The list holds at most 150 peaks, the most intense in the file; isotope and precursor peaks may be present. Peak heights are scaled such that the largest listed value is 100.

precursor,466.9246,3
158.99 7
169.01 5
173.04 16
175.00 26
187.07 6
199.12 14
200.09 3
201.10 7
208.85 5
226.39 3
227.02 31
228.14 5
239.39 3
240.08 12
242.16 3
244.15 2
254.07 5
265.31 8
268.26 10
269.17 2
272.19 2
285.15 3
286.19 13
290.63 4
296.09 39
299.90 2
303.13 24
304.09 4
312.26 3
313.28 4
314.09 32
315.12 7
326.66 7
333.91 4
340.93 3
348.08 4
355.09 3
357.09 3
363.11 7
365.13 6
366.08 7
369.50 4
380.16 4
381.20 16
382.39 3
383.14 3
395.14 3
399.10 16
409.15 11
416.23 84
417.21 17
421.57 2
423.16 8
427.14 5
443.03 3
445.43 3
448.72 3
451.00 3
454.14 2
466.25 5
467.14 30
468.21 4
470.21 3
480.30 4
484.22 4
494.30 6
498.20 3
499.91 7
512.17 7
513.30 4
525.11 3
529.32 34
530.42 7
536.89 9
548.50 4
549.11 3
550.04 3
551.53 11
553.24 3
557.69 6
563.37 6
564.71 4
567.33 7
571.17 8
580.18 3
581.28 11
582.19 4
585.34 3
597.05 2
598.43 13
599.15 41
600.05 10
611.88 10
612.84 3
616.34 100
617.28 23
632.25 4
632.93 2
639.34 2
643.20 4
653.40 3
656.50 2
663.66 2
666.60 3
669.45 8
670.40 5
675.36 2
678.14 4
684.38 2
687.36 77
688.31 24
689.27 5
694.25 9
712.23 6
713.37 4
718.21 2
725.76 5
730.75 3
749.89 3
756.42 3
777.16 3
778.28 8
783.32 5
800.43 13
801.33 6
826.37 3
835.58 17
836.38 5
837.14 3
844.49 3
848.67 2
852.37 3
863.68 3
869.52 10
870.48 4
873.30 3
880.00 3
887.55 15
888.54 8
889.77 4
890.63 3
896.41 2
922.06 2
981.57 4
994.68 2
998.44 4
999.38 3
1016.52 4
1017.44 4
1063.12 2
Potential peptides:
1. EGVPESIASLIQR | 99%
Mods: none; Formula: C60H103N17O21; Share of listed intensity explained: 45%; Cleavages seen: 11 of 12; Protein match: Na+/H+ antiporter NhaC (nhaC, D6GTK0); Protein's organism: Filifactor alocis; Neutral mass: 1397.752 Da; Residues whose order the peaks leave open: E1-G2
Annotation:
| m/z | ion |
|---|---|
| 175.00 | y1 |
| 303.13 | y2 |
| 416.23 | y3 |
| 529.32 | y4 |
| 616.34 | y5 |
| 687.36 | y6 |
| 800.43 | y7 |
| 887.55 | y8 |
| 1016.52 | y9 |
| 187.07 | b2 |
| 286.19 | b3 |
| 512.17 | b5 |
| 599.15 | b6 |
| 712.23 | b7 |
| 783.32 | b8 |
| 399.10 | y3-NH3 |
| 869.52 | y8-H2O |
| 158.99 | a2 |
| 417.21 | y3+i |
| 530.42 | y4+i |
| 600.05 | b6+i |
| 617.28 | y5+i |
| 688.31 | y6+i |
| 801.33 | y7+i |
| 888.54 | y8+i |

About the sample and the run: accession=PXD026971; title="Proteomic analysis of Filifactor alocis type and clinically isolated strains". Taxonomy: Filifactor alocis. Recorded for this sample: material: cells; medium: fastidious anaerobe agar; time: 3 days; extract: tryptic digest (PreOmics iST). The protein sample was treated with trypsin for digestion. The instrument in this experiment was Orbitrap Fusion; ions were fragmented by HCD. Fragment masses are of low resolution, good to about 0.5 m/z.